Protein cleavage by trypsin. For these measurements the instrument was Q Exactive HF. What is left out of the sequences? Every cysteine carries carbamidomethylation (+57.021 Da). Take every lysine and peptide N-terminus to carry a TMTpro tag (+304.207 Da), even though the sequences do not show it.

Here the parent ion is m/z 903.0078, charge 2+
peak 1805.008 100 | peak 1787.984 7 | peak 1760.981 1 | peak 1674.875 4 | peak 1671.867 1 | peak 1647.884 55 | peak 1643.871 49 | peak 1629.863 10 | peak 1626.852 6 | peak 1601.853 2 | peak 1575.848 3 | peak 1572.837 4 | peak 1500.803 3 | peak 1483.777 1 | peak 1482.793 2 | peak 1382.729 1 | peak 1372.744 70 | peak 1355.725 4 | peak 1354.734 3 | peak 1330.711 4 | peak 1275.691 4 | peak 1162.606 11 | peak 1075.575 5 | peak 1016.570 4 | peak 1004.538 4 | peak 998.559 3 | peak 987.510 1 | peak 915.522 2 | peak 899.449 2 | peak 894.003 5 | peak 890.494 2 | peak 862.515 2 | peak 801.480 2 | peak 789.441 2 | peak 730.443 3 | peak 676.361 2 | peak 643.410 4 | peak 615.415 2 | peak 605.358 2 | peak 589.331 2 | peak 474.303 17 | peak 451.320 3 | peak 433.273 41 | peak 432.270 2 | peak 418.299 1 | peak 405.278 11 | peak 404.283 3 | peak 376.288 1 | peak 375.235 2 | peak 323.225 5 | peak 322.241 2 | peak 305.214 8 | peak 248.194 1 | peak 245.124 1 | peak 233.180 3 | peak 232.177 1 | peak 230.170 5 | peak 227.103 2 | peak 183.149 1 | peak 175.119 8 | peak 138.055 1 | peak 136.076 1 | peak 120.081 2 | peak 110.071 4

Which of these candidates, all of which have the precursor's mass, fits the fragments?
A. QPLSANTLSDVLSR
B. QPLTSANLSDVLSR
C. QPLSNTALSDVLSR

QPLSANTLSDVLSR, candidate A.

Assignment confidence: very high
Ion assignments: 175.119 -> y1 +R; 375.235 -> y3 +LS; 474.303 -> y4 +V; 589.331 -> y5 +D; 676.361 -> y6 +S; 789.441 -> y7 +L; 890.494 -> y8 +T; 1004.538 -> y9 +N; 1075.575 -> y10 +A; 1162.606 -> y11 +S; 1275.691 -> y12 +L; 1372.744 -> y13 +P; 433.273 -> b1 +Q; 643.410 -> b3 +PL; 730.443 -> b4 +S; 801.480 -> b5 +A; 915.522 -> b6 +N; 1016.570 -> b7 +T; 245.124 -> y2-NH3; 987.510 -> y9-NH3; 1354.734 -> y13-H2O; 1355.725 -> y13-NH3; 998.559 -> b7-H2O; 405.278 -> a1; 615.415 -> a3; 894.003 -> precursor-H2O²⁺; 1805.008 -> precursor; 305.214 -> whole tag